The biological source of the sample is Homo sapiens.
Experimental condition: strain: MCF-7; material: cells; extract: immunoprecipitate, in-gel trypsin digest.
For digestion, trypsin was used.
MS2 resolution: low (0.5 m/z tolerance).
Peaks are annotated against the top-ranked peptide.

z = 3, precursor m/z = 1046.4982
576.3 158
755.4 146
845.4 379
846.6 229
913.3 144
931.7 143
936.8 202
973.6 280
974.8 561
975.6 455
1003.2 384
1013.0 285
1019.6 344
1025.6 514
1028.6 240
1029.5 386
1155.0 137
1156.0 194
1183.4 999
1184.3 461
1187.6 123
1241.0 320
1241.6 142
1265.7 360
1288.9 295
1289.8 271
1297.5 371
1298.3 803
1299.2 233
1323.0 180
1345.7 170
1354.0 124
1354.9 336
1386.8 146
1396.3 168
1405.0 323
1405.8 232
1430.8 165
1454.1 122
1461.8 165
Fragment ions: 576.3: y4; 755.4: b7-NH3; 845.4: y7; 846.6: y7 isotope; 913.3: b9-NH3; 973.6: y8; 1155.0: y20^2+; 1183.4: y21^2+; 1187.6: y10 or b11; 1241.0: y22^2+; 1288.9: y11 or y23-H2O^2+; 1297.5: y23^2+; 1354.0: y24^2+; 1386.8: b13; 1405.0: y25^2+; 1461.8: y26^2+
Possible identities:
* NTNTINNGTQQ[+0.9840]QAQSM[+15.9949]TTTIKPGDDWKK (long shot)
* NTNTINNGTQ[+0.9840]QQAQSM[+15.9949]TTTIKPGDDWKK (long shot)
* NTNTINNGTQQQ[+0.9840]AQSM[+15.9949]TTTIKPGDDWKK (long shot)
* NTNTINN[+0.9840]GTQQQAQSM[+15.9949]TTTIKPGDDWKK (long shot)
Precursor neutral mass: 3136.473 Da